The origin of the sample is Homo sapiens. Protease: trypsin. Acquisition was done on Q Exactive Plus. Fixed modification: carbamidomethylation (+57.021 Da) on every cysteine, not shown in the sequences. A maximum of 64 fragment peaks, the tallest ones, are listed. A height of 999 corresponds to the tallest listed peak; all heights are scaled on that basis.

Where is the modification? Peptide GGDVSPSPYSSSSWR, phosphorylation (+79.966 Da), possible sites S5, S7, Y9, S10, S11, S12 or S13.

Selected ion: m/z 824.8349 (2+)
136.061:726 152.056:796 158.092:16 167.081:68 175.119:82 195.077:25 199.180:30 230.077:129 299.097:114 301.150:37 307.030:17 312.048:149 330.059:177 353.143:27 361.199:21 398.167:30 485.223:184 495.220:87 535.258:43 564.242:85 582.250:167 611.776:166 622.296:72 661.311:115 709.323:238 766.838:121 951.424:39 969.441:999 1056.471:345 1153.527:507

The evidence from y9 at 1056.471 and y10 at 1153.527 fits S5 and not S7. The fragment evidence, y8 at 969.441, y9 at 1056.471 and y10 at 1153.527, agrees with S5 but not with Y9. The modification must be on S5, not on S10, to fit y8 at 969.441, y9 at 1056.471 and y10 at 1153.527. Position of the modification: S5. Written out: GGDVS[Phospho]PSPYSSSSWR.

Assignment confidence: confident, 99%
Fragment assignments: 175.119 y1; 361.199 y2; 535.258 y4; 622.296 y5; 709.323 y6; 969.441 y8; 485.223 y8^2; 1056.471 y9; 1153.527 y10; 230.077 b3; 158.092 y1-NH3; 951.424 y8-H2O; 611.776 y11-H3PO4^2; 661.311 y12-H3PO4^2; 398.167 b5-H3PO4; 495.220 b6-H3PO4; 582.250 b7-H3PO4